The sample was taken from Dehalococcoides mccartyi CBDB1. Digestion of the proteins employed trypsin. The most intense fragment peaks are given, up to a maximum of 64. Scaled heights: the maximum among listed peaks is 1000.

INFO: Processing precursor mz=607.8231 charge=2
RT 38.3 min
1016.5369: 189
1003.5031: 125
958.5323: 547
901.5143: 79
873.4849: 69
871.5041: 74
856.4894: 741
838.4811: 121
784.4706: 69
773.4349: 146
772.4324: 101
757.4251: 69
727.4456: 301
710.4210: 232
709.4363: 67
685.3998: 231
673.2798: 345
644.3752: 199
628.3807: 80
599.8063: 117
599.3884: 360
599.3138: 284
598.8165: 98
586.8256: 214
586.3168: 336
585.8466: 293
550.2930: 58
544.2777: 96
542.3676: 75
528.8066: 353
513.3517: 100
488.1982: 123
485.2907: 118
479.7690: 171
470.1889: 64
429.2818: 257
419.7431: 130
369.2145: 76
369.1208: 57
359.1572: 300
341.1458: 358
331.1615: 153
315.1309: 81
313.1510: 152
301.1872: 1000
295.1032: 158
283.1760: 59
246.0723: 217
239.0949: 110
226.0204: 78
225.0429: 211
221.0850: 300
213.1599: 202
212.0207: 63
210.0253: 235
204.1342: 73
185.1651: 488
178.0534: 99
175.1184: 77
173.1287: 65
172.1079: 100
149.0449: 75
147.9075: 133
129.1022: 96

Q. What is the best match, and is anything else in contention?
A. (+43.01)-DSIEQGLKPGK (prob. 0.85)

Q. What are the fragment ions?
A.
y1-18 129.1022
y2 204.1342
b2 246.0723
y3-18 283.1760
y3 301.1872
EQG internal 315.1309
a3 331.1615
b3-18 341.1458
b3 359.1572
y8-18^2 419.7431
y4 429.2818
b4-18 470.1889
y9^2 485.2907
b4 488.1982
y10^2 528.8066
y5 542.3676
precursor-18^2 598.8165
precursor-17^2 599.3138
y6 599.3884
b6 673.2798
y7-17 710.4210
y7 727.4456
y8-18 838.4811
y8 856.4894

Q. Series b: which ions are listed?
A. b2, b3, b4 and b6.

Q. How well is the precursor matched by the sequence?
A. That is an error of +1.1 ppm, since the calculated m/z is 607.8224.